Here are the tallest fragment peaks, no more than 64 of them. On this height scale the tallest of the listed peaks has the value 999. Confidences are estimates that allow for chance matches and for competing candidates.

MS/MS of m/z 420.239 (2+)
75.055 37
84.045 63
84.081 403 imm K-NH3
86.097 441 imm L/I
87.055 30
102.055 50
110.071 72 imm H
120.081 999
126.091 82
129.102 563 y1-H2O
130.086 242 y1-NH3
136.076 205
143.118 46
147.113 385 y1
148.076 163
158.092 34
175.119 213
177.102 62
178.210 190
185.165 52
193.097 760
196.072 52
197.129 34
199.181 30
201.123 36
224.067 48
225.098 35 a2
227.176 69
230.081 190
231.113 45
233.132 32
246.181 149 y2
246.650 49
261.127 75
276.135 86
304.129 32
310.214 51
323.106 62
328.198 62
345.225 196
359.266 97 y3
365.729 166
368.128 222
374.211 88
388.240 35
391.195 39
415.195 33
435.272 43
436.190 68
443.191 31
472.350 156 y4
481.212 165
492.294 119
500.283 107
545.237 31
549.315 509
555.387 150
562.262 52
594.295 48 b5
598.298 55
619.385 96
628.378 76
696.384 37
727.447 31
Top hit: HN(+0.98)DLIVK
Probability correct: 90%
Elemental formula: C37H62N10O12
Calculated monoisotopic mass: 838.4549 Da

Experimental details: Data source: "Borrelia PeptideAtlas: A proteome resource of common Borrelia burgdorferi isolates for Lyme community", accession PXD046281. This one is from Borreliella burgdorferi. The sample: run type: fraction series; strain: B31-5A4; extract: total proteome, high pH reversed-phase fractionation; fraction: fraction 8.